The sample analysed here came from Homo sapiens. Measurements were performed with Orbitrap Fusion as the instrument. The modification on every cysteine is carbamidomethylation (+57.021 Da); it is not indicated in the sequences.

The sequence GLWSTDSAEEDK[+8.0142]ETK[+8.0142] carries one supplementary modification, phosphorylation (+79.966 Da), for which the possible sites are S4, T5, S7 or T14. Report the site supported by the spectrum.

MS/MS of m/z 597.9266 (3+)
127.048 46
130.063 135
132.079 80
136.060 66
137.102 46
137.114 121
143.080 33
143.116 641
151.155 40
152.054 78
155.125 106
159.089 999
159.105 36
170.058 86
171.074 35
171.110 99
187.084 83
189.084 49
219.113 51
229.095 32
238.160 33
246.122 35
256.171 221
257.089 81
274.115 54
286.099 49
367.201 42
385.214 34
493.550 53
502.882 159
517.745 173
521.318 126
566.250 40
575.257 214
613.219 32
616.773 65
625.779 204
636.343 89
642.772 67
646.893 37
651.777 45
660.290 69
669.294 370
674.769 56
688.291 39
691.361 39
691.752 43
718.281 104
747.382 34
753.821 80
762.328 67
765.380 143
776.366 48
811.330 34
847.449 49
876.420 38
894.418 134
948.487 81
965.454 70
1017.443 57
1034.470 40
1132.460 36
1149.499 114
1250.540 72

Judged by b6 at 660.290 and y9 at 1132.460, the fit is to S7 and not to T5. Modification at S7 explains b6 at 660.290, y11²⁺ at 674.769 and y9 at 1132.460; modification at S4 does not. Looking at y2 at 256.171, y6 at 765.380 and y7 at 894.418, the match is with S7, not with T14. S7 is the modified position, so the peptide reads GLWSTDS[+79.9663]AEEDK[+8.0142]ETK[+8.0142].

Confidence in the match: high, 99%
Peak annotations:
159.089  Imm-W
143.116  a2
669.294  y12-H3PO4²⁺
256.171  y2
575.257  y10-H3PO4²⁺
625.779  y11-H3PO4²⁺
517.745  y9-H3PO4²⁺
765.380  y6
894.418  y7
521.318  y4
137.114  y1-H2O
1149.499  y10-H3PO4
155.125  y1
718.281  y12²⁺
171.110  b2
636.343  y5
1250.540  y11-H3PO4
965.454  y8
660.290  b6
762.328  y13-H3PO4²⁺
674.769  y11²⁺
274.115  WS internal
189.084  ST internal
367.201  y3-H2O
1034.470  y9-H3PO4
876.420  y7-H2O
1132.460  y9
246.122  WS-CO internal
171.074  ST-H2O internal
811.330  y13²⁺
747.382  y6-H2O
385.214  y3
238.160  y2-H2O